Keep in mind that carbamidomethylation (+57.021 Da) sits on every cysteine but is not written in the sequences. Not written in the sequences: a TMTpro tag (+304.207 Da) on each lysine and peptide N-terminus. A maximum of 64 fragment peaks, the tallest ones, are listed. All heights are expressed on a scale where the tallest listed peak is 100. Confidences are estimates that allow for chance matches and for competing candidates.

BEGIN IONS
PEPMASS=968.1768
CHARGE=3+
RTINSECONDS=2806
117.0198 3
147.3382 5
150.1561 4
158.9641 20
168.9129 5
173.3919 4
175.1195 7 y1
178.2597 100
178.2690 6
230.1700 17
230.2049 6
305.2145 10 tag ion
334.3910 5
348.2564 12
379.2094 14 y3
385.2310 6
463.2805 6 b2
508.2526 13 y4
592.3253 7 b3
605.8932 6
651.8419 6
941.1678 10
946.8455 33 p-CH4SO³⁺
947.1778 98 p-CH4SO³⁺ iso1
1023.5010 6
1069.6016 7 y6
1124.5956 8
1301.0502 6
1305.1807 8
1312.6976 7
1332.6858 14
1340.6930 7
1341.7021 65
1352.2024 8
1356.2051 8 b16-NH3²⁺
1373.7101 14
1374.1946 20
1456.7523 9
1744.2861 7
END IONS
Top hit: SAETEKEM[Oxidation]ATMKEEFGR [about even, 50%]; alternatively SAETEKEMATM[Oxidation]KEEFGR [less likely, 35%]
Too few site-determining ions to place the modification firmly.
Protein: Myosin-7 (Myh7, Q91Z83)

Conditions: Species of origin: Mus musculus. Digestion was done with trypsin. Instrument and fragmentation method: Orbitrap Fusion Lumos, HCD.